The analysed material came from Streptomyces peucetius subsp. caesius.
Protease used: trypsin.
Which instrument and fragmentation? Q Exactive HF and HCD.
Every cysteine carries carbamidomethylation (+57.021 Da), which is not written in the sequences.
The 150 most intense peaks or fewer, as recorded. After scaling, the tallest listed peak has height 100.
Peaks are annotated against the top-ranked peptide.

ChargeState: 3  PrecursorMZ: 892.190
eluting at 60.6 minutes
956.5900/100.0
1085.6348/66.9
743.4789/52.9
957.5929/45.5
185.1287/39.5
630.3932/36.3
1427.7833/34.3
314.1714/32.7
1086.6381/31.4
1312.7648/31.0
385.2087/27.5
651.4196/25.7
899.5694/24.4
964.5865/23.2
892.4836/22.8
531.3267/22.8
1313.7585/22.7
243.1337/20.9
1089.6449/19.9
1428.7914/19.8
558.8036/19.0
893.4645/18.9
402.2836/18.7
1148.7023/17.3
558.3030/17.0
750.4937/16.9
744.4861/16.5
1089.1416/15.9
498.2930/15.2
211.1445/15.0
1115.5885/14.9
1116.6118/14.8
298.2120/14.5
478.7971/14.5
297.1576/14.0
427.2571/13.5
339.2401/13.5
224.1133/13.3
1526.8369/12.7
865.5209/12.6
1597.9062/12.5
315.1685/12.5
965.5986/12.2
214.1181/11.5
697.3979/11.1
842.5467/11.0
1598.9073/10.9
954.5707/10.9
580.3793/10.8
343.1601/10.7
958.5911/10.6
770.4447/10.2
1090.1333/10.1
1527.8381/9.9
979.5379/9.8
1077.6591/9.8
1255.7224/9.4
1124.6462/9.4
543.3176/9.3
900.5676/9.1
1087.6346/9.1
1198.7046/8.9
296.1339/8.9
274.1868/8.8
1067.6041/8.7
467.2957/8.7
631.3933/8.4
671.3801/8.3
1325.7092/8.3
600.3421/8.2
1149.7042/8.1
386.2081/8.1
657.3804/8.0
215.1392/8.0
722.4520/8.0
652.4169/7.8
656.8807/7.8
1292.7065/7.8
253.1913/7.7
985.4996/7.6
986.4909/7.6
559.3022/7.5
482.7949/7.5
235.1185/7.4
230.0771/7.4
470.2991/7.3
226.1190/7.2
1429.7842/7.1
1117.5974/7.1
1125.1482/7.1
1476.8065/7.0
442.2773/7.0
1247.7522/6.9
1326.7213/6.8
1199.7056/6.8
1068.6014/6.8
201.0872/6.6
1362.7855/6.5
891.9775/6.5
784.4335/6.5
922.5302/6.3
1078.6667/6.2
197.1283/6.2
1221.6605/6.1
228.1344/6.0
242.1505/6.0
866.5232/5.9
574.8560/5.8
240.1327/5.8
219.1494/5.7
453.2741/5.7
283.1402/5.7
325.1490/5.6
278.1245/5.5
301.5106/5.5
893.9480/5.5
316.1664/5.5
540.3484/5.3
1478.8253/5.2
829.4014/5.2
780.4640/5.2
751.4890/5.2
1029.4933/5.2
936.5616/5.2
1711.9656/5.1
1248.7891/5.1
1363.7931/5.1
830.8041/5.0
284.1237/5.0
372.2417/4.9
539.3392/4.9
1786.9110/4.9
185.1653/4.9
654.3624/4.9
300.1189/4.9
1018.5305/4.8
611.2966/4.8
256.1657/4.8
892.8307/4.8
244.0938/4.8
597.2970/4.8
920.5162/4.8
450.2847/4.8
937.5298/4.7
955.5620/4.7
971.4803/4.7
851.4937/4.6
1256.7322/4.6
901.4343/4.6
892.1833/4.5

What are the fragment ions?
y2 +VR (274.1868) | y3 +K (402.2836) | y4 +E (531.3267) | y5 +V (630.3932) | y6 +I (743.4789) | y6++ (372.2417) | y7 +V (842.5467) | y8 +G (899.5694) | y8++ (450.2847) | y9 +G (956.5900) | y9++ (478.7971) | y10 +E (1085.6348) | y10++ (543.3176) | y11 +L (1198.7046) | y12 +G (1255.7224) | y13 +G (1312.7648) | y13++ (656.8807) | y14 +N[+0.9840] (1427.7833) | y15 +V (1526.8369) | y16 +A (1597.9062) | y21++ (1089.1416) | y22++ +A (1124.6462) | b2 +LA (185.1287) | b3 +L (298.2120) | b4 +E (427.2571) | b5 +A (498.2930) | b9 (964.5865) | b9++ (482.7949) | b10 +I (1077.6591) | b10++ (539.3392) | b11 +A (1148.7023) | b11++ (574.8560) | b12 +V (1247.7522) | b13 +N[+0.9840] (1362.7855) | y10-H2O (1067.6041) | a5 (470.2991) | precursor+++ (892.1833) | internal EA (201.0872) | internal PL (211.1445) | internal GGV (214.1181) | internal LE-CO (215.1392) | internal GGL (228.1344) | internal N[+0.9840]GG (230.0771) | internal QI (242.1505) | internal LE (243.1337) | internal EGG (244.0938) | internal ALE (314.1714) | internal PLK (339.2401) | internal AVN[+0.9840]G (343.1601) | internal ALEA (385.2087) | internal PLKQ (467.2957) | internal PLKQI (580.3793) | internal PLKQIA (651.4196) | internal ALEA isotope (386.2081) | y5 isotope (631.3933) | internal PLKQIA isotope (652.4169) | y13++ isotope (657.3804) | y6 isotope (744.4861) | y8 isotope (900.5676) | y9 isotope (957.5929) | y9 2nd isotope (958.5911) | y10-H2O isotope (1068.6014) | b10 isotope (1078.6667) | y10 isotope (1086.6381) | y10 2nd isotope (1087.6346) | y21++ isotope (1089.6449) | y22++ isotope (1125.1482) | b11 isotope (1149.7042) | y11 isotope (1199.7056) | y12 isotope (1256.7322) | y13 isotope (1313.7585) | b13 isotope (1363.7931) | y14 isotope (1428.7914) | y14 2nd isotope (1429.7842) | y15 isotope (1527.8381) | y16 isotope (1598.9073)

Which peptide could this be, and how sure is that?
LALEAPLKQIAVN[+0.9840]GGLEGGVIVEKVR (0.99)